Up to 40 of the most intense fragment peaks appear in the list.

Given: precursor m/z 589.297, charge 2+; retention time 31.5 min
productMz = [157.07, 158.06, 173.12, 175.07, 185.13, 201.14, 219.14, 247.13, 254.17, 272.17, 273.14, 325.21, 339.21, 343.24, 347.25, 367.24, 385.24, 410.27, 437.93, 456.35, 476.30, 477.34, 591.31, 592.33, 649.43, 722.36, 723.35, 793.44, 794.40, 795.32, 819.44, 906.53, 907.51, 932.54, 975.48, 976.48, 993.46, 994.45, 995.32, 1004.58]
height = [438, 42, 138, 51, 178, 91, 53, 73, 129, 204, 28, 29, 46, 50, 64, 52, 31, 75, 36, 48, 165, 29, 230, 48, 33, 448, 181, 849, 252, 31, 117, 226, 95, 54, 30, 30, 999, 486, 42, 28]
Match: AISLAMDEATR
ID confidence: 99%
Molecular formula: C48H84N14O18S | Calculated monoisotopic mass: 1176.5809 Da | Matched intensity: 84% | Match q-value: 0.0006 | Precursor neutral mass: 1176.579 Da | Residues whose order the peaks leave open: A1-I2, A9-T10
Identified fragments: 157.07 a2 or y1-H2O; 175.07 y1; 185.13 b2; 254.17 b3-H2O; 272.17 b3; 347.25 y3; 367.24 b4-H2O; 385.24 b4; 456.35 b5; 476.30 y4; 477.34 y4 13C; 591.31 y5; 592.33 y5 13C; 722.36 y6; 723.35 y6 13C; 793.44 y7; 794.40 y7 13C; 906.53 y8; 907.51 y8 13C; 993.46 y9; 994.45 y9 13C

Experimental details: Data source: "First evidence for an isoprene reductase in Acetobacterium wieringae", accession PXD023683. The sample: organism: enrichment culture (Acetobacterium wieringae and Comamonas sp.); material: cells; medium: H2/bicarbonate minimal medium; treatment: isoprene; time: 10 days. The sample was digested using trypsin. Instrument: Orbitrap Fusion Lumos, HCD. Fragment m/z values are accurate only to about 0.5.